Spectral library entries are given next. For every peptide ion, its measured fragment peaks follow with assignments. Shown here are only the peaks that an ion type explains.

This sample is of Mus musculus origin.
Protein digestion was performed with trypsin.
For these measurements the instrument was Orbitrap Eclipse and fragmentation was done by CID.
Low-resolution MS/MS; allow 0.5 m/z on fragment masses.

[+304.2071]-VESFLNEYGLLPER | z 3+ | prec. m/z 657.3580
401.21 74 y3+
402.21 3 y3+ isotope
404.34 3 b1+
424.29 2 y7++
514.41 42 y4+
545.79 4 y9++
562.33 50 b7++
627.49 8 y5+
643.78 23 b8++
672.42 45 b9++
684.60 37 y6+
719.45 3 y12++
720.32 10 b10-H2O++ or b10-NH3++
728.97 100 b10++
767.43 12 b4+
785.47 81 b11++
847.49 22 y7+
848.48 2 y7+ isotope
880.52 12 b5+
994.58 3 b6+
1090.60 3 y9+
1123.58 9 b7+
1343.63 5 b9+
Chance of being right: 99%